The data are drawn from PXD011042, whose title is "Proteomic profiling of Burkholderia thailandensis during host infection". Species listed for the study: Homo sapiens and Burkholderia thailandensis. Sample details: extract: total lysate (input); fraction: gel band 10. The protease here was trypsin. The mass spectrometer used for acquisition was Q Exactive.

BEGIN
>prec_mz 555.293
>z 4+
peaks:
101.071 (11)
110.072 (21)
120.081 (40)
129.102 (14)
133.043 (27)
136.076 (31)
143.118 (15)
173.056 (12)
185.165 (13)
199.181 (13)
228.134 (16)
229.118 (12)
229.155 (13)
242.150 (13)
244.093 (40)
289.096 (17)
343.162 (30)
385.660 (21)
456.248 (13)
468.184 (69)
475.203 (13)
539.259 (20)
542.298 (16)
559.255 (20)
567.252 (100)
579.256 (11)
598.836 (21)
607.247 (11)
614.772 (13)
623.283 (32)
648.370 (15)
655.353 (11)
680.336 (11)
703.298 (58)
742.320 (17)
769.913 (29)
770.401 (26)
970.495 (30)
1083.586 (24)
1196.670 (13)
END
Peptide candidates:
1) HSDQVIDGAVILTVDNHKEK (high)
Calculated monoisotopic mass: 2217.1390 Da
Intensity explained: 54%
Bond coverage: 8 of 19
Protein: Ribosome hibernation promoting factor (raiA, A0AAW9D015)
Position in protein: 30-49
Species: Burkholderia thailandensis
Measured neutral mass: 2217.143 Da
Identified fragments:
m/z 567.25: b5+
m/z 468.18: b4+
m/z 244.09: internal-DGA
m/z 970.50: y8+
m/z 343.16: internal-DQV
m/z 769.91: y14++
m/z 1083.59: y9+
m/z 598.84: y10++
m/z 110.07: Imm-H
m/z 539.26: a5+
m/z 542.30: y9++
m/z 228.13: internal-GAV
m/z 648.37: y11++
m/z 129.10: y1-H2O+
m/z 1196.67: y10+
m/z 456.25: internal-DQVI
m/z 101.07: Imm-Q
m/z 655.35: y5+
m/z 680.34: b6+